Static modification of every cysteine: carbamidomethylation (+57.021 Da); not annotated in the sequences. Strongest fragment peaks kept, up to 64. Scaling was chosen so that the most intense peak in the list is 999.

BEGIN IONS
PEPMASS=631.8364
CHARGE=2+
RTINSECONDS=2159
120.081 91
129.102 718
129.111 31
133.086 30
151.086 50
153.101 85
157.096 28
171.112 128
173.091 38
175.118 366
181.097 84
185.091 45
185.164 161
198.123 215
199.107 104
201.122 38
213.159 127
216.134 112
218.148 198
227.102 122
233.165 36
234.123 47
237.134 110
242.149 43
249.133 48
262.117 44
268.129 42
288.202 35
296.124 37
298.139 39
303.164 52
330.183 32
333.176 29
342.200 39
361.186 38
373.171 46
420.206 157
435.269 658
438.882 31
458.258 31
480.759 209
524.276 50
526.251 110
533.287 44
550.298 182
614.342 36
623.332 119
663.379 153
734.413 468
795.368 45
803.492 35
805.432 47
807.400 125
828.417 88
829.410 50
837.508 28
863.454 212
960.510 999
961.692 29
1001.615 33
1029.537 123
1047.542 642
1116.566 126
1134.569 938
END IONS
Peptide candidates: {"KSSPEALDFIR": 0.99}
Modifications: none; Precursor mass error: -6.7 ppm; Intensity explained: 68%; Taxon: Homo sapiens
Peak labels: Imm-F 120.081 | int(SP-CO) 157.096 | y1 175.118 | int(SP) 185.091 | b2-H2O 198.123 | b2-NH3 199.107 | b2 216.134 | int(PE) 227.102 | y2 288.202 | int(PEA) 298.139 | b3 303.164 | y3 435.269 | y8²⁺ 480.759 | y9²⁺ 524.276 | int(PEALD) 526.251 | y4 550.298 | p-NH3²⁺ 623.332 | y5 663.379 | y6 734.413 | b8 828.417 | y7 863.454 | y8 960.510 | y9-H2O 1029.537 | y9 1047.542 | y10-H2O 1116.566 | y10 1134.569

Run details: Sample source (organism): Homo sapiens. Ion dissociation was performed by HCD.